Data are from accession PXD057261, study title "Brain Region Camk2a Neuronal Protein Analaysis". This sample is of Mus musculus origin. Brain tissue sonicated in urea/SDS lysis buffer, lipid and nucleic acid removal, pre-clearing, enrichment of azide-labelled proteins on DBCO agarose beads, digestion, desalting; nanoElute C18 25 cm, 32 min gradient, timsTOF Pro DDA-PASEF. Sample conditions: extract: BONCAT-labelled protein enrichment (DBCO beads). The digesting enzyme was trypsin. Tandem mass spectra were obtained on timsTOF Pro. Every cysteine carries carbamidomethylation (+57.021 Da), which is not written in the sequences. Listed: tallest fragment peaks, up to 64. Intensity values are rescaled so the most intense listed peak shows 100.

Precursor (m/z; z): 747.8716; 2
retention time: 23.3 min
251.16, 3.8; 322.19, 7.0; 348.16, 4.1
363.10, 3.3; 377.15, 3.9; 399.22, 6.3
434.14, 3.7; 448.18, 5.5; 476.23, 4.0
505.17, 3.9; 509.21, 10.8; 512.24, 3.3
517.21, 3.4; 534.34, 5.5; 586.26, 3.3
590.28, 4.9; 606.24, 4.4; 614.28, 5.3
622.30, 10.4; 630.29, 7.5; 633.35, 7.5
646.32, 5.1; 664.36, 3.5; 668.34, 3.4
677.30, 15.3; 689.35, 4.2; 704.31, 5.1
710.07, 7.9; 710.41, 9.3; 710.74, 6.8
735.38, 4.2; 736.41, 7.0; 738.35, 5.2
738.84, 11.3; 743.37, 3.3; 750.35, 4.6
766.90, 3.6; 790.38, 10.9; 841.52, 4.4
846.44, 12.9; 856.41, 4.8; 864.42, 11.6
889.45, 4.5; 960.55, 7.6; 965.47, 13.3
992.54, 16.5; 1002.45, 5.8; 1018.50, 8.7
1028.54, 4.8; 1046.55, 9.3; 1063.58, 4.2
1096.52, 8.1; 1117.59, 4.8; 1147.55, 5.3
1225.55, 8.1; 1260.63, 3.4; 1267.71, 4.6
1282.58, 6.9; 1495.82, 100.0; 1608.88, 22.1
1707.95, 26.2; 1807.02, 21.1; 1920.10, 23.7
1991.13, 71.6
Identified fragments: {"399.22": "b4", "509.21": "y4", "622.30": "y5", "735.38": "y6", "864.42": "y7", "965.47": "y8", "1096.52": "y9", "1225.55": "y10", "1282.58": "y11"}
Interpretation: VLGEMTELLSSCR (fairly confident, 90%)
Calculated monoisotopic mass: 1493.7218 Da
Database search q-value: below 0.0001
From protein: RAS guanyl-releasing protein 1 (Rasgrp1, Q9Z1S3)
Location: 323-335
Neutral mass: 1493.729 Da
Residues the ladder does not order: V1-L2, S10-R13